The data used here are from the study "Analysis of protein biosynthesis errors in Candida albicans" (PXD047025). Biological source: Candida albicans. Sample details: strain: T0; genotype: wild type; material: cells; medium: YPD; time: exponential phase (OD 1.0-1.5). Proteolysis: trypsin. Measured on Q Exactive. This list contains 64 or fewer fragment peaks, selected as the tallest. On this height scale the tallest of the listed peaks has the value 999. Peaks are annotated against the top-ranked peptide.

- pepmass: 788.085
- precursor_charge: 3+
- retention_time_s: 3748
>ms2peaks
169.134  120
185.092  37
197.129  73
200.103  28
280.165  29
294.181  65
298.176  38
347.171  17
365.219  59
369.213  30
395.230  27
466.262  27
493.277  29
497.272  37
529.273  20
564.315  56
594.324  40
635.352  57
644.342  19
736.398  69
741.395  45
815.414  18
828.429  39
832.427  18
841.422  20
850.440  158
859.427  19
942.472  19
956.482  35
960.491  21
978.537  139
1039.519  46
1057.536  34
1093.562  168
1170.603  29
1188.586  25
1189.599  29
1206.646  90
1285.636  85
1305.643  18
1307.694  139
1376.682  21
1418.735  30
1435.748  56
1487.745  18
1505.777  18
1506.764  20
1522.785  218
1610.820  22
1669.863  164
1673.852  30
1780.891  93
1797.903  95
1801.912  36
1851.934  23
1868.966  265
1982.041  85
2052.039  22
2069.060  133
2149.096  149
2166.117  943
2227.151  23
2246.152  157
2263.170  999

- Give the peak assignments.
  169.13 a2, 185.09 internal PS, 197.13 b2, 200.10 internal AQ, 280.17 internal PSI-H2O, 294.18 b3, 298.18 internal PSI, 347.17 internal AQF, 365.22 y3, 369.21 internal PSIA, 395.23 internal PPSI, 493.28 y4, 497.27 internal PSIAQ, 564.32 y5, 594.32 internal PPSIAQ, 635.35 y6, 644.34 internal PSIAQF, 736.40 y7, 832.43 y8-H2O, 850.44 y8, 978.54 y9, 1093.56 y10, 1206.65 y11, 1307.69 y12, 1418.74 y13-NH3, 1435.75 y13, 1522.79 y14, 1669.86 y15, 1797.90 y16, 1982.04 y18, 2052.04 b20-NH3, 2069.06 b20, 2149.10 y20-NH3, 2166.12 y20, 2246.15 y21-NH3, 2263.17 y21

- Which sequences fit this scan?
  VPPSIAQFSQTLDKNTAAQAFK (confident, 99%)

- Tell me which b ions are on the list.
  b2, b3 and b20.

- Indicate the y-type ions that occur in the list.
  y3, y4, y5, y6, y7, y8, y9, y10, y11, y12, y13, y14, y15, y16, y18, y20 and y21.

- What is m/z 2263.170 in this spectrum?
  m/z 2263.170 represents y21, namely the last 21 residues (PPSIAQFSQTLDKNTAAQAFK), charge 1+.